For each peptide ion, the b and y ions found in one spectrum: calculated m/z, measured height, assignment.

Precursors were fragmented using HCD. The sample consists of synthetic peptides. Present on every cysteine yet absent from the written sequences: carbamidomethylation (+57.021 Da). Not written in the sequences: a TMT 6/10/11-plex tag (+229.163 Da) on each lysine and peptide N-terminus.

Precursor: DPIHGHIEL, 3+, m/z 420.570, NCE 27
132.102 <150> y1
261.145 <20> y2
345.197 <310> b1
346.700 <30> b4++
353.188 <50> y6++
375.211 <50> b5++
442.250 <130> b2
443.740 <999> b6++
458.256 <60> y8++
500.282 <260> b7++
511.287 <20> y4
555.334 <130> b3
564.804 <290> b8++
568.309 <30> y5
692.393 <50> b4
705.368 <60> y6
749.414 <90> b5

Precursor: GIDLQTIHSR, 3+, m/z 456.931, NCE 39
175.119 <110> y1
200.109 <90> y3++
256.651 <10> y4++
262.151 <130> y2
287.192 <60> b1
399.210 <280> y3
400.276 <130> b2
512.294 <130> y4
515.303 <999> b3
613.342 <210> y5
628.387 <160> b4
741.400 <40> y6
756.445 <70> b5
857.493 <20> b6

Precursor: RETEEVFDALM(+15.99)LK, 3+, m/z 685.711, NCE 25
258.161 <30> b2++
308.684 <10> b3++
318.701 <120> y3++
373.206 <40> b4++
375.243 <130> y4++
376.276 <380> y1
410.762 <40> y5++
437.727 <110> b5++
468.275 <20> y6++
487.261 <120> b6++
489.360 <390> y2
541.810 <40> y7++
560.795 <160> b7++
618.309 <999> b8++
636.395 <430> y3
653.827 <639> b9++
710.370 <689> b10++
749.479 <140> y4
783.887 <470> b11++
820.516 <260> y5
840.429 <240> b12++
874.447 <20> b5
935.543 <70> y6
973.515 <50> b6
1082.612 <40> y7
1120.584 <40> b7
1181.680 <20> y8
1235.611 <70> b8
1306.648 <80> b9
1419.732 <40> b10

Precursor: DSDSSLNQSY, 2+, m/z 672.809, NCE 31
182.081 <260> y1
269.113 <230> y2
345.197 <40> b1
397.172 <30> y3
547.256 <240> b3
634.288 <220> b4
721.320 <999> b5
834.404 <759> b6
948.447 <649> b7
1076.506 <220> b8

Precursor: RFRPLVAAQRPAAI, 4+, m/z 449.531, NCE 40
132.102 <999> y1
203.139 <207> y2
300.531 <256> b5+++
328.198 <37> y6++
333.554 <183> b6+++
345.224 <305> b3++
357.233 <280> b7+++
371.229 <97> y4
380.912 <134> b8+++
386.271 <85> b1
393.750 <134> b4++
423.598 <158> b9+++
450.292 <634> b5++
470.617 <280> y13+++
475.632 <536> b10+++
499.827 <353> b6++
507.982 <451> b11+++
527.330 <390> y5
531.661 <682> b12+++
535.345 <512> b7++
555.341 <97> b13+++
570.864 <463> b8++
634.893 <536> b9++
655.389 <402> y6
689.441 <49> b3
726.426 <268> y7
761.470 <97> b11++
796.989 <110> b12++
797.463 <256> y8

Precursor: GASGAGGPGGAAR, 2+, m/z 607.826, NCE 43
175.119 <999> y1
246.156 <50> y2
287.192 <140> b1
317.193 <20> y3
357.188 <50> y9++
358.229 <110> b2
374.215 <70> y4
445.261 <70> b3
502.282 <180> b4
528.289 <40> y6
573.319 <120> b5
585.310 <30> y7
630.341 <150> b6
642.332 <70> y8
687.362 <509> b7
713.369 <40> y9
770.390 <70> y10
841.437 <60> b9
857.422 <60> y11
898.458 <60> b10

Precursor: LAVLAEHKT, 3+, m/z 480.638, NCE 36
120.066 <140> y1
307.695 <490> y3++
343.254 <130> b1
372.216 <70> y4++
407.735 <90> y5++
414.291 <480> b2
464.277 <40> y6++
477.323 <969> y2
482.295 <240> b7++
513.360 <999> b3
513.811 <20> y7++
549.329 <30> y8++
614.382 <370> y3
626.444 <629> b4
697.481 <410> b5
743.425 <130> y4
814.462 <120> y5
826.524 <410> b6
927.546 <20> y6

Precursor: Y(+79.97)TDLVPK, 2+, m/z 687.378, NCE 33
376.276 <70> y1
473.200 <100> b1
473.328 <999> y2
572.397 <80> y3
574.248 <30> b2
685.481 <160> y4
689.274 <320> b3
800.508 <20> y5
802.359 <120> b4
901.427 <310> b5

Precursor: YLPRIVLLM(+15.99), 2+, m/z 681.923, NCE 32
166.053 <200> y1
279.137 <120> y2
380.239 <90> b4++
380.741 <20> y6++
392.221 <30> y3
393.234 <180> b1
436.781 <30> b5++
486.316 <120> b6++
506.318 <190> b2
542.858 <370> b7++
599.400 <999> b8++
759.471 <10> b4
857.528 <100> y7
872.556 <10> b5
970.612 <70> y8
971.624 <50> b6
1084.708 <80> b7
1197.792 <60> b8

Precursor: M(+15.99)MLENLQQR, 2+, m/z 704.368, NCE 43
175.119 <999> y1
303.178 <190> y2
377.206 <40> b1
431.236 <150> y3
508.246 <140> b2
544.320 <130> y4
621.330 <70> b3
658.363 <430> y5
750.373 <60> b4
787.406 <110> y6
864.416 <50> b5
900.490 <130> y7
1031.530 <20> y8

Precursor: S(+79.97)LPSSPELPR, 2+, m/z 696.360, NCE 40
175.119 <519> y1
272.172 <619> y2
385.256 <709> y3
397.169 <490> b1
441.738 <30> y8++
510.253 <70> b2
698.383 <130> y6
781.369 <20> b5
785.415 <110> y7
882.468 <999> y8
995.552 <310> y9
1007.465 <60> b7

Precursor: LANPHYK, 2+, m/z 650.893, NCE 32
343.254 <599> b1
376.276 <549> y1
387.229 <60> y4++
414.291 <390> b2
479.769 <50> y6++
528.334 <999> b3
539.339 <390> y2
625.387 <40> b4
676.398 <210> y3
762.446 <220> b5
773.451 <749> y4
887.494 <140> y5
925.509 <110> b6
958.531 <230> y6

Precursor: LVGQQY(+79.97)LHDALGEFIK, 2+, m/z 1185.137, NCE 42
343.254 <999> b1
376.276 <649> y1
442.323 <390> b2
489.360 <220> y2
499.344 <220> b3
624.821 <20> b8++
627.403 <290> b4
636.428 <210> y3
682.334 <170> b9++
717.853 <40> b10++
755.461 <330> b5
765.471 <50> y4
774.395 <20> b11++
822.492 <200> y5
935.576 <90> y6
998.491 <140> b6
1006.613 <160> y7
1111.575 <80> b7
1121.640 <70> y8
1248.634 <30> b8
1258.699 <80> y9
1363.661 <60> b9
1371.783 <30> y10

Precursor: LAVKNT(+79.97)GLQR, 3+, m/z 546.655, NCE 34
175.119 <899> y1
303.178 <260> y2
343.254 <290> b1
414.291 <160> b2
435.812 <320> b4++
473.283 <999> y4
492.834 <430> b5++
583.341 <130> b6++
611.852 <60> b7++
668.394 <160> b8++
732.423 <220> b9++